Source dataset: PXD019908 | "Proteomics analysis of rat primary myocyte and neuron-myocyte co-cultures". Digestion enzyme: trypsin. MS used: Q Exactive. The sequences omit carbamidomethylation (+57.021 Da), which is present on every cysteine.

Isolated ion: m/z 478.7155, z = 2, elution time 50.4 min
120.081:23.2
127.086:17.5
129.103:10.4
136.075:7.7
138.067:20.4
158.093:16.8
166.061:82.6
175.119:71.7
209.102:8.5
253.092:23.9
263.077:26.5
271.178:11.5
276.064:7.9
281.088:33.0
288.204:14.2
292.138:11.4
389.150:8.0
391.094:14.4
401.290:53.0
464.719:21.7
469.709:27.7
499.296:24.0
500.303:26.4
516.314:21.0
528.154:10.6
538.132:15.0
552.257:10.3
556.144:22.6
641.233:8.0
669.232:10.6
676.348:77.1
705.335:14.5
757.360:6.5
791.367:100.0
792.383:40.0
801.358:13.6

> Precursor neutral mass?
The expression (m/z − 1.00728) × 2 evaluates to 955.416 Da.

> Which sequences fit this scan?
[Formyl]-HDCDLLR (90%)

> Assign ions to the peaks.
a1+	138.07
y1-NH3+	158.09
b1+	166.06
y1+	175.12
a2+	253.09
b2-H2O+	263.08
y2-NH3+	271.18
internal-DC	276.06
b2+	281.09
y2+	288.20
internal-CDL	389.15
internal-DCD	391.09
y3+	401.29
prec-H2O++	469.71
y4-NH3+	499.30
y4+	516.31
a4+	528.15
b4-H2O+	538.13
b4+	556.14
a5+	641.23
b5+	669.23
y5+	676.35
y6+	791.37